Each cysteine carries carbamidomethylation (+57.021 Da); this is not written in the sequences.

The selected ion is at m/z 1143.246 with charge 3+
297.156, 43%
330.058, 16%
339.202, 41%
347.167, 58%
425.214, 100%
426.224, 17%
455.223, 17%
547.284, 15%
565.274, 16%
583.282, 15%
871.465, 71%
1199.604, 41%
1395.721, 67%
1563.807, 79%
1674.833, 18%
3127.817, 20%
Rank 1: SAPQAQPIQPM(ox)QTQTIQPAPVAQEPVQTVN(deam)GR
Est. probability: 85%
Next best: other (15%)
Mods: oxidation on M11 and deamidation on N30
Calculated mass: 3426.7202 Da
Matched intensity: 92%
Bond coverage: 8 of 31
Protein's organism: Klebsiella pneumoniae
Neutral mass: 3426.716 Da
Interpreted peaks:
347.167 → y3
547.284 → y5
871.465 → y8
1199.604 → y11
1395.721 → y13
1563.807 → y15
455.223 → b5
583.282 → b6
1674.833 → y16-NH3
565.274 → b6-H2O
297.156 → internal APQ
339.202 → internal QPI
425.214 → internal PQAQ

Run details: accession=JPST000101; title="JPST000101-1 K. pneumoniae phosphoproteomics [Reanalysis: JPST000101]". Organism of origin: Klebsiella pneumoniae. Sample details: extract: phosphopeptide enrichment. Digestion of the proteins employed trypsin. The experiment used TripleTOF 5600 as its mass spectrometer.